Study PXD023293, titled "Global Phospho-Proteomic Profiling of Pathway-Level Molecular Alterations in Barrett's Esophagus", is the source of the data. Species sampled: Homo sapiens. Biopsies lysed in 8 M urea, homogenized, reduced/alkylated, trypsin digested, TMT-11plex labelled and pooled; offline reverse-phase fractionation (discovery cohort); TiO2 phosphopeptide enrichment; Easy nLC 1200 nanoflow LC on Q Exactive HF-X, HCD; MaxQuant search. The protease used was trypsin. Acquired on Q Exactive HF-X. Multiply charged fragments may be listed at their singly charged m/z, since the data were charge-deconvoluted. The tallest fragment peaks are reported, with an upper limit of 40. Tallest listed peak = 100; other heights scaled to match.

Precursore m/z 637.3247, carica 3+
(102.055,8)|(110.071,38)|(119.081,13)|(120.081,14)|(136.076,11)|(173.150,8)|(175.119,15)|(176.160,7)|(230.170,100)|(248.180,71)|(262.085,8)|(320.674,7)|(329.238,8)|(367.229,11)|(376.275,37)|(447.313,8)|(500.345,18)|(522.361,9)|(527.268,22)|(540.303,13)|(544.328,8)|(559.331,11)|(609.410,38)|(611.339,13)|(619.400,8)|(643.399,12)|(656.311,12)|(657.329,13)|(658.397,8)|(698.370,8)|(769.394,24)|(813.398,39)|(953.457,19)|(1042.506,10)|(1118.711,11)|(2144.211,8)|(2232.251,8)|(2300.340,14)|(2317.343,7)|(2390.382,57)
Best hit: (+229.16)-YFASDASAVIEHTNR [99%]
Modified residues: a TMT 6/10/11-plex tag on the N-terminus
Formula: C81[13C]4H129N22[15N]O27
Monoisotopic mass: 1908.9533 Da
Error: -0.5 ppm
Intensity explained: 46%
Bonds covered: 9 of 14
Species: Homo sapiens
Precursor neutral mass: 1908.952 Da
Fragment assignments:
imm(E): 102.055
imm(H): 110.071
imm(F): 120.081
imm(Y): 136.076
y1+: 175.119
cleaved tag: 230.170
y4+: 527.268
b2+: 540.303
b3+: 611.339
y5+: 656.311
b4+: 698.370
y6+: 769.394
b5+: 813.398
b7-H2O+: 953.457
b8+: 1042.506